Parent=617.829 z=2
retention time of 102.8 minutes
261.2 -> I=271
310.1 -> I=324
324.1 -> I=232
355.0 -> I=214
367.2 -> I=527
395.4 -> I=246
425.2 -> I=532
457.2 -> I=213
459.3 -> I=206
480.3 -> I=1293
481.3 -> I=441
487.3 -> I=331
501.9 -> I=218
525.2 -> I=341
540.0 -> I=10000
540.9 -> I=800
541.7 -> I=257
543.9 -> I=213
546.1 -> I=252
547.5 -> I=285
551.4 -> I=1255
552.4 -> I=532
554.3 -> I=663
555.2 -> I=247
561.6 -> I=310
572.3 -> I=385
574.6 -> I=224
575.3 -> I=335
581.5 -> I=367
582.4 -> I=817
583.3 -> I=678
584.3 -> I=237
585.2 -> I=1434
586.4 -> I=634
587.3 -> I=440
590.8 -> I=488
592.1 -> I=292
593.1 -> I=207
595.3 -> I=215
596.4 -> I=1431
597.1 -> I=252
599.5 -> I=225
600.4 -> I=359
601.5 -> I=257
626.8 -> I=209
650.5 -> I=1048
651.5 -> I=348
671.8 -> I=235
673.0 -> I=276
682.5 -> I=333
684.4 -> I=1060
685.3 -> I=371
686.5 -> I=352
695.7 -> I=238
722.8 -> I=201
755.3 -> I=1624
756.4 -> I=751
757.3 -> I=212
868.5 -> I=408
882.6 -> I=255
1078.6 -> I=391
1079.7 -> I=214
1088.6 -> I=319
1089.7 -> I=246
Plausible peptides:
#1 [+43.0058]-LPLLAVC[+57.0215]DYK (prob. 0.90)
Modifications: carbamylation on the N-terminus and carbamidomethylation on C7 | Molecular formula: C56H91N13O16S | Calculated mass: 1233.6427 Da | Matched intensity: 59% | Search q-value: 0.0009
Peak identities:
261.2 -> I=271 (unknown)
310.1 -> I=324 (y2)
324.1 -> I=232 (unknown)
355.0 -> I=214 (unknown)
367.2 -> I=527 (b3)
395.4 -> I=246 (unknown)
425.2 -> I=532 (y3)
457.2 -> I=213 (unknown)
459.3 -> I=206 (unknown)
480.3 -> I=1293 (b4)
481.3 -> I=441 (b4 13C)
487.3 -> I=331 (unknown)
501.9 -> I=218 (unknown)
525.2 -> I=341 (unknown)
540.0 -> I=10000 (y9++)
540.9 -> I=800 (unknown)
541.7 -> I=257 (unknown)
543.9 -> I=213 (unknown)
546.1 -> I=252 (unknown)
547.5 -> I=285 (unknown)
551.4 -> I=1255 (b5)
552.4 -> I=532 (b5 13C)
554.3 -> I=663 (unknown)
555.2 -> I=247 (unknown)
561.6 -> I=310 (unknown)
572.3 -> I=385 (unknown)
574.6 -> I=224 (unknown)
575.3 -> I=335 (unknown)
581.5 -> I=367 (unknown)
582.4 -> I=817 (unknown)
583.3 -> I=678 (unknown)
584.3 -> I=237 (unknown)
585.2 -> I=1434 (y4)
586.4 -> I=634 (unknown)
587.3 -> I=440 (unknown)
590.8 -> I=488 (unknown)
592.1 -> I=292 (unknown)
593.1 -> I=207 (unknown)
595.3 -> I=215 (unknown)
596.4 -> I=1431 (unknown)
597.1 -> I=252 (unknown)
599.5 -> I=225 (unknown)
600.4 -> I=359 (unknown)
601.5 -> I=257 (unknown)
626.8 -> I=209 (unknown)
650.5 -> I=1048 (b6)
651.5 -> I=348 (b6 13C)
671.8 -> I=235 (unknown)
673.0 -> I=276 (unknown)
682.5 -> I=333 (unknown)
684.4 -> I=1060 (y5)
685.3 -> I=371 (y5 13C)
686.5 -> I=352 (unknown)
695.7 -> I=238 (unknown)
722.8 -> I=201 (unknown)
755.3 -> I=1624 (y6)
756.4 -> I=751 (y6 13C)
757.3 -> I=212 (unknown)
868.5 -> I=408 (unknown)
882.6 -> I=255 (unknown)
1078.6 -> I=391 (y9)
1079.7 -> I=214 (y9 13C)
1088.6 -> I=319 (b9)
1089.7 -> I=246 (b9 13C)

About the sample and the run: Organism of origin: Homo sapiens. Experimental condition: strain: 38HK (HPV38 E6/E7-transformed keratinocytes); material: nuclear protein extract; extract: tandem affinity purification (IgG then calmodulin). Proteins were subjected to digestion with trypsin. MS instrument: LTQ Orbitrap Elite | fragmentation: CID. MS2 resolution: low (0.5 m/z tolerance).